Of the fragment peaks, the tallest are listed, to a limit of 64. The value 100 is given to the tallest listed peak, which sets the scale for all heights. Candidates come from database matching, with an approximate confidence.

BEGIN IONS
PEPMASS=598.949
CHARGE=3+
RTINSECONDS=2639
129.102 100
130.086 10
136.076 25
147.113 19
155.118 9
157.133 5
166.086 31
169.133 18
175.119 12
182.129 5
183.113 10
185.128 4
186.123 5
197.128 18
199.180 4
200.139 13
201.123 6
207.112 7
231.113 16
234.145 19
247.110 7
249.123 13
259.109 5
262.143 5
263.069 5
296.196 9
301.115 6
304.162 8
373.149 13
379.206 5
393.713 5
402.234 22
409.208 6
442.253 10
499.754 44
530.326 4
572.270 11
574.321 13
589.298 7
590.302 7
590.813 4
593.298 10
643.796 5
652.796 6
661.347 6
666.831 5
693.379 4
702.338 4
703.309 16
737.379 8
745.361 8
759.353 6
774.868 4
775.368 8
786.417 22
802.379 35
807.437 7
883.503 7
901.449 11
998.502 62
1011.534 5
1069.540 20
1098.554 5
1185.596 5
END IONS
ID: VM(ox)DTFSSGFNYKPASK
Reliability: firm, 99%
Monoisotopic mass: 1793.8294 Da; Share of listed intensity explained: 32%; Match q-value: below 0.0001; From protein: Transmembrane protein 120 homolog (100123868, A0A7M7G8Z5); Protein positions: 325-340; Species: Nasonia vitripennis; Measured neutral mass: 1793.825 Da; Residues the ladder does not order: V1-M2, D3-T4, G8-F9, N10-Y11, P13-A14
Peak identities: 147.113 y1, 234.145 y2, 402.234 y4, 530.326 y5, 807.437 y7, 1011.534 y9, 1098.554 y10, 1185.596 y11, 593.298 y11²⁺, 666.831 y12²⁺, 774.868 y14²⁺, 247.110 b2, 129.102 y1-H2O, 130.086 y1-NH3, 183.113 b2-CH4SO, 136.076 immonium Y

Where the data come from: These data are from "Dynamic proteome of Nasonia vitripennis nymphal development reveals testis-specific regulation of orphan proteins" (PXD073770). Origin (species): Nasonia vitripennis. Digestion protease: trypsin. Measurements were performed with Q Exactive HF as the instrument.